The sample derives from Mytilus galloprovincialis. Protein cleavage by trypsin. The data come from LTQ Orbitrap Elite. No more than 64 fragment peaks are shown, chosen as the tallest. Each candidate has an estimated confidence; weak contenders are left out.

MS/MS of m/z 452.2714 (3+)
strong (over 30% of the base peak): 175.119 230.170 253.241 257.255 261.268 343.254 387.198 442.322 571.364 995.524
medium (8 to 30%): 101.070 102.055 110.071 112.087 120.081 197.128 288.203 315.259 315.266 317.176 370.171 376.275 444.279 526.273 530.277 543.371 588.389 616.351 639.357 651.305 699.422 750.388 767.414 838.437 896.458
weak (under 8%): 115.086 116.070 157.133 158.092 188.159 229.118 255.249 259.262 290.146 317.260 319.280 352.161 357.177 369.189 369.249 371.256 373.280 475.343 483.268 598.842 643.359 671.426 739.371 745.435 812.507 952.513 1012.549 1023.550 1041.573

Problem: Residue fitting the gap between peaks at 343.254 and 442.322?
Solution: A gap of 99.068 fits valine (V), residue mass 99.068.

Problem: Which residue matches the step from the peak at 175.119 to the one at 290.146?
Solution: Here the gap is 115.027, a match for aspartate (D) with its residue mass of 115.027.

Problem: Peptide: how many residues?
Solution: 9 residues long.

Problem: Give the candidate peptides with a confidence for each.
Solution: [TMT6plex]-IVEQIRPDR [confident]

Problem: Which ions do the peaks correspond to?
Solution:
ion	m/z
y1	175.119
y2	290.146
y3	387.198
y8	1012.549
b1	343.254
b2	442.322
b3	571.364
b4	699.422
b5	812.507
y1-NH3	158.092
y3-H2O	369.189
y3-NH3	370.171
y4-NH3	526.273
y5-NH3	639.357
y6-NH3	767.414
y7-NH3	896.458
y8-NH3	995.524
a1	315.259
a3	543.371
a4	671.426
int(VE)	229.118
int(VEQ)	357.177
Q immonium	101.070
E immonium	102.055
R-NH3 immonium	112.087
whole tag	230.170

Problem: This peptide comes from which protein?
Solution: RNA helicase (AM593_04295, A0A3L5TU64), residues 319 to 327; it is shared, with other genes numbering 2.